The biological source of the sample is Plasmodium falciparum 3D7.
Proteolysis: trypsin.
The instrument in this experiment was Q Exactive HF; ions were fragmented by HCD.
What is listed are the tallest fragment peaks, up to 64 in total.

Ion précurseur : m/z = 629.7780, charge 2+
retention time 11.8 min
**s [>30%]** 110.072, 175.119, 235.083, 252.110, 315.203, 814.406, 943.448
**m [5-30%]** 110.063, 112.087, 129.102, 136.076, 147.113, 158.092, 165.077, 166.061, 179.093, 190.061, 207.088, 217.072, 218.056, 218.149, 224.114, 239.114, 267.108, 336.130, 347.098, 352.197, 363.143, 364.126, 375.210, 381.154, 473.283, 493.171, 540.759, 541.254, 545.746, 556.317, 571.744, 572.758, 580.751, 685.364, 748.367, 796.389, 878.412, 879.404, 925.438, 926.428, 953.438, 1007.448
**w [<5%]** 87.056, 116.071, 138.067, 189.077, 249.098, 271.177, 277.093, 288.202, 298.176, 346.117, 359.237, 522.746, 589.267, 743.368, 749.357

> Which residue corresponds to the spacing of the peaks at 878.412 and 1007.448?
The match is glutamate (E): gap 129.036, residue mass 129.043.

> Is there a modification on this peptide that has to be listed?
Yes. Present: oxidation on M6.

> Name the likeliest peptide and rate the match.
NHEEEM(+15.99)NALR
Reliability: secure, 99%

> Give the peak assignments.
| m/z | ion |
|---|---|
| 175.119 | y1 |
| 288.202 | y2 |
| 359.237 | y3 |
| 473.283 | y4 |
| 749.357 | y6 |
| 878.412 | y7 |
| 1007.448 | y8 |
| 572.758 | y9(2+) |
| 252.110 | b2 |
| 381.154 | b3 |
| 158.092 | y1-NH3 |
| 271.177 | y2-NH3 |
| 556.317 | y5-CH4SO |
| 685.364 | y6-CH4SO |
| 814.406 | y7-CH4SO |
| 943.448 | y8-CH4SO |
| 540.759 | y9-CH4SO(2+) |
| 235.083 | b2-NH3 |
| 363.143 | b3-H2O |
| 364.126 | b3-NH3 |
| 493.171 | b4-NH3 |
| 87.056 | a1 |
| 224.114 | a2 |
| 239.114 | int. HE-CO |
| 249.098 | int. HE-H2O |
| 267.108 | int. HE |
| 110.072 | Imm-H |
| 112.087 | Imm-R-NH3 |

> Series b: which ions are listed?
b2 and b3.